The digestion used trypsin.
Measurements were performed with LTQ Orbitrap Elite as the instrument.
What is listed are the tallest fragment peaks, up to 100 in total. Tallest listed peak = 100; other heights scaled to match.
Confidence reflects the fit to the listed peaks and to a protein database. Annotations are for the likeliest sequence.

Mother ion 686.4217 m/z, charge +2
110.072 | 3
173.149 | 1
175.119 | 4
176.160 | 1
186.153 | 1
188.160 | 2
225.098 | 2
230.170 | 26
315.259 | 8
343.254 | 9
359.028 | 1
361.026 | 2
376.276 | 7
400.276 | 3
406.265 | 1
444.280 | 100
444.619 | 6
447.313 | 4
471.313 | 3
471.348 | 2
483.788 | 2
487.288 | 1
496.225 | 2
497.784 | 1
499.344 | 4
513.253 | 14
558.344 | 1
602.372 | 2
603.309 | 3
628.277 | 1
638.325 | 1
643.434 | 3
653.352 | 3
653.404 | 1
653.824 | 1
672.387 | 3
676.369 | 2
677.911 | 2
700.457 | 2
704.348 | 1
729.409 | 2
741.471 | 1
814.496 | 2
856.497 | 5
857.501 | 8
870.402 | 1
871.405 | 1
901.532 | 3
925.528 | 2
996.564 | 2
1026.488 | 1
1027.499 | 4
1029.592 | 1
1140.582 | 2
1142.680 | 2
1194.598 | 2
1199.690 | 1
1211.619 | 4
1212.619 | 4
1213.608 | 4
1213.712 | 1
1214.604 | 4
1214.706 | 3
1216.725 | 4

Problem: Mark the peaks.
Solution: 230.170 tag ion, 315.259 a1, 343.254 b1, 376.276 y1, 447.313 y2, 471.313 b2, 558.344 b3, 643.434 y4, 672.387 b4, 677.911 prec-NH3 2+, 700.457 y5, 729.409 b5, 814.496 y6, 901.532 y7, 925.528 b7, 996.564 b8, 1029.592 y8

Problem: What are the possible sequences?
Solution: [+229.1629]-LQSNGPVAK[+229.1629] (very high, 99%)

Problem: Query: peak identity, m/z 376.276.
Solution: The annotation at m/z 376.276 is y1, which stands for the last residue (K), charge 1+.

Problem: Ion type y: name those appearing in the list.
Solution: y1, y2, y4, y5, y6, y7 and y8.

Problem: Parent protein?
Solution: Nucleolar and coiled-body phosphoprotein 1 (Nolc1, P41777), residues 68 to 76.